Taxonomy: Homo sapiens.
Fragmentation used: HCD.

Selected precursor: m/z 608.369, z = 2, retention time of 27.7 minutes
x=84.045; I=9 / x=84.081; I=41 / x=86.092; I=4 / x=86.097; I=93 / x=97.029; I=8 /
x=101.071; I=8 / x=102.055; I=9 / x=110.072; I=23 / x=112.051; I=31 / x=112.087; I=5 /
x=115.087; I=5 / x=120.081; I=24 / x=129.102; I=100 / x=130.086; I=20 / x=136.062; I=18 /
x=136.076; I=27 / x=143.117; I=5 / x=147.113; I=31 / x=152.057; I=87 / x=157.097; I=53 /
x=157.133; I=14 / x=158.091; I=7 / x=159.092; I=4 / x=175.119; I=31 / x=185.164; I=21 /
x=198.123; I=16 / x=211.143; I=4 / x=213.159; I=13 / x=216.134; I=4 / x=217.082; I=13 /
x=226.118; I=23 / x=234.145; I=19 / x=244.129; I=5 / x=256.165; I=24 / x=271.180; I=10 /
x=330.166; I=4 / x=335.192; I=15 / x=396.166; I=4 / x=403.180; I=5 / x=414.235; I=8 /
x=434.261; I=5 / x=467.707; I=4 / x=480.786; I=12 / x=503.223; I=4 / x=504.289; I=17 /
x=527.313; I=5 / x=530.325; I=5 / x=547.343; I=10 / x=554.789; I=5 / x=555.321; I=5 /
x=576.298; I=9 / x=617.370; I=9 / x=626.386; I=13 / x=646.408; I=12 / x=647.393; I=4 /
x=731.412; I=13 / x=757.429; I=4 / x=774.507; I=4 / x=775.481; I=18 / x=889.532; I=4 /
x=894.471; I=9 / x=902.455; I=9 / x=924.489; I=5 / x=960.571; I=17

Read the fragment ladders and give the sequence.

The neutral mass of the precursor (m/z 608.369, 2+) is 1214.723 Da.

y series from the C-terminal end, starting value H2O + H+ (19.018):
y1 147.113: +128.095 = K
y2 234.145: +87.032 = S
y3 335.192: +101.047 = T
y4 434.261: +99.069 = V
y5 547.343: +113.082 = L/I
y6 646.408: +99.065 = V
y7 774.507: +128.099 = K
y8 889.532: +115.025 = D
y9 960.571: +71.039 = A
Final y -> MH+: 255.16 = a mass that would fit R + V

In the b series, reading runs from the N-terminus and begins at a proton (1.007):
b? 157.097: +156.090 = a mass that would fit R, or G + V
b? 256.165: +99.068 = V

Result: {156.090}VADKVLVTSK, incomplete where a mass is shown. L = Leu or Ile.

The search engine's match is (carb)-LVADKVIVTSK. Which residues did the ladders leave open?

The gap of 156.090 is (carb)-L, calculated 156.090.
Calculated mass 1214.723 Da; observed 1214.723 Da.

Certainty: 99%
Peak identities: 84.081 (immonium K-NH3), 86.097 (immonium L/I), 129.102 (a_1), 130.086 (y_1-NH3), 147.113 (y_1), 157.097 (b_1), 185.164 (internal VI-CO), 213.159 (internal VI), 216.134 (y_2-H2O), 234.145 (y_2), 244.129 (internal DK), 256.165 (b_2), 335.192 (y_3), 414.235 (internal VADK), 434.261 (y_4), 480.786 (y_9++), 530.325 (y_10++), 547.343 (y_5), 646.408 (y_6), 774.507 (y_7), 889.532 (y_8), 960.571 (y_9)